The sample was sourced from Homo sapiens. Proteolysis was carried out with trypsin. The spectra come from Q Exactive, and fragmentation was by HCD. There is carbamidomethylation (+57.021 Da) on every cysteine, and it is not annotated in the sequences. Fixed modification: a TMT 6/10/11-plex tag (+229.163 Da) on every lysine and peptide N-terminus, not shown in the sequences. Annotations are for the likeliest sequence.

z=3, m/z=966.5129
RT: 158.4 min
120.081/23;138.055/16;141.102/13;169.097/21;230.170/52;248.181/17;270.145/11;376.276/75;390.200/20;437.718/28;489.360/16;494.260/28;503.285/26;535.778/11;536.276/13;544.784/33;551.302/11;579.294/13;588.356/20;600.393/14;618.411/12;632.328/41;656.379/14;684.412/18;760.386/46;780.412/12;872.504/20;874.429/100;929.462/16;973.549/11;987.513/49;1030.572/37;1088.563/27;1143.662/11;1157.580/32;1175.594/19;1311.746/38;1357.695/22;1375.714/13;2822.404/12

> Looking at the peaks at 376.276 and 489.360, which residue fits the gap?
It works out to 113.084, which fits leucine or isoleucine (L/I) (residue mass 113.084).

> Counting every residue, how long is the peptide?
Number of residues: 22.

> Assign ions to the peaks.
y1 376.276, y2 489.360, b1 390.200, b2 503.285, b3 632.328, b4 760.386, b5 874.429, b6 987.513, b7 1088.563, b8 1175.594, b10 1375.714, y3-H2O 600.393, y6-CH4SO 872.504, y7-CH4SO 973.549, y8-CH4SO 1030.572, y9-CH4SO 1143.662, y11-CH4SO 1311.746, b8-H2O 1157.580, b10-H2O 1357.695, int PA-CO 141.102, int PA 169.097, immonium F 120.081, cleaved tag 230.170

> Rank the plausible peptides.
1. CIEQNITSISFPALGTGNM(ox)EIK, 99%

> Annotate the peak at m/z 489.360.
The peak at m/z 489.360 is the ion y2, which here means the last 2 residues (IK), charge 1+.

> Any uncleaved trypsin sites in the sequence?
Missed sites: 0.

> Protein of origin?
Protein mono-ADP-ribosyltransferase PARP9 (PARP9, Q8IXQ6), residues 417 to 438.